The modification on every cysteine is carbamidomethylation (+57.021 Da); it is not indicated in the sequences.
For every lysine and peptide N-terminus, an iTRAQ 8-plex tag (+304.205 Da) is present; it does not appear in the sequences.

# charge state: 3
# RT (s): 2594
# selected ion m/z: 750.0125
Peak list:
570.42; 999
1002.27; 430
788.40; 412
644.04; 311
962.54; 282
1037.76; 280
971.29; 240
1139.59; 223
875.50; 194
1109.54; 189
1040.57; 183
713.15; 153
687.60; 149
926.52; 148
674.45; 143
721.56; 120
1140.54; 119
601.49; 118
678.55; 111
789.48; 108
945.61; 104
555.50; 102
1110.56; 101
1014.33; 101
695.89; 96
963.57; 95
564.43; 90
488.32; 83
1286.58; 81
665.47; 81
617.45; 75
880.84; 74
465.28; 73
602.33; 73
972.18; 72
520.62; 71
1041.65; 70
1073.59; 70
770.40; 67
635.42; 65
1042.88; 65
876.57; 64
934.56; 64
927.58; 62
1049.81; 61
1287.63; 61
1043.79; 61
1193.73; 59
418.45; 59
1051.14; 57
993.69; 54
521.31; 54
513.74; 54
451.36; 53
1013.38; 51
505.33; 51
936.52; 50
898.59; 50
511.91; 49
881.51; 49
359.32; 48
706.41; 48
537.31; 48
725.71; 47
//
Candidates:
* CAECTNVFSSGGGEELAR, probability 99%
Modifications: only the fixed ones | Elemental formula: C84[13C]7H146N27[15N]O34S2 | Calculated mass: 2247.0203 Da | Precursor mass error: -2.1 ppm | Backbone bonds with an ion: 14 of 17 | Protein: Cytosolic Fe-S cluster assembly factor NUBP2 (Nubp2, Q68FS1) | Neutral mass: 2247.016 Da | Cleavage: one end was not made by the enzyme
Explained peaks:
359.32,y3
488.32,y4
617.45,y5
674.45,y6
788.40,y8
875.50,y9
962.54,y10
1109.54,y11
555.50,y11++
465.28,b1
665.47,b3
926.52,b5
1040.57,b6
1139.59,b7
570.42,b7++
1286.58,b8
644.04,b8++
687.60,b9++
945.61,b15++
1002.27,b16++
1037.76,b17++
770.40,y8-H2O
678.55,b9-H2O++
936.52,b15-H2O++
789.48,y8 isotope
876.57,y9 isotope
927.58,b5 isotope
963.57,y10 isotope
1041.65,b6 isotope
1110.56,y11 isotope
1140.54,b7 isotope
1287.63,b8 isotope

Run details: The sample originates from Rattus rattus. Conditions of this sample: material: INS-1E insulinoma cells; strain: INS-1E. Protease used: trypsin. For these measurements the instrument was LTQ Orbitrap Velos and fragmentation was done by CID. MS2 resolution: low (0.5 m/z tolerance).